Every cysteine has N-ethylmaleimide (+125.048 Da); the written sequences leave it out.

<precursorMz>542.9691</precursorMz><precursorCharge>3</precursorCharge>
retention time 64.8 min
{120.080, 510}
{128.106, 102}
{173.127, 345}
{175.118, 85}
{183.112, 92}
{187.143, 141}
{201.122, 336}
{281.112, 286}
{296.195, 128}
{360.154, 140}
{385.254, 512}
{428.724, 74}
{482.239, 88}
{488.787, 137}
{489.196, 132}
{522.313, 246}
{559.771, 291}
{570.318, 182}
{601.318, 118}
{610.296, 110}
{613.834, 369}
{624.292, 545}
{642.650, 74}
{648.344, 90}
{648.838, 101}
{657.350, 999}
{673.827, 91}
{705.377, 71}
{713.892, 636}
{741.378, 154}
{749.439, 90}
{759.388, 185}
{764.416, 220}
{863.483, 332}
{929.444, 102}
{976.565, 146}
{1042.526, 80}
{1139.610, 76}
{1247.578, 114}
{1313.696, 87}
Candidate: VTISSYINNLHPIR 99%
Modified residues: none
Precursor error: -2.1 ppm
Share of listed intensity explained: 60%
Bond coverage: 10 of 13
Observed mass: 1625.885 Da
Order not shown by the fragments: V1-T2, N9-L10, P12-I13
Peak identities: a2 = 173.127, y1 = 175.118, b2-H2O = 183.112, b2 = 201.122, b3-H2O = 296.195, y3 = 385.254, y8 2+ = 488.787, y4 = 522.313, y9 2+ = 570.318, y10 2+ = 613.834, y11-H2O 2+ = 648.344, y11-NH3 2+ = 648.838, y11 2+ = 657.350, y12-NH3 2+ = 705.377, y12 2+ = 713.892, y6 = 749.439, b7 = 764.416, y7 = 863.483, y8 = 976.565, y11 = 1313.696

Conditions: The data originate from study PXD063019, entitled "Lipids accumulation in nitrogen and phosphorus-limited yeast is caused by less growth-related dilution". Species in the dataset: Yarrowia lipolytica and Rhodotorula toruloides. Recorded for this sample: strain: IFO0880; material: cells; method: label-free data-dependent acquisition, Orbitrap Fusion Lumos. Digestion of the proteins employed trypsin. Fragment ions were generated by HCD.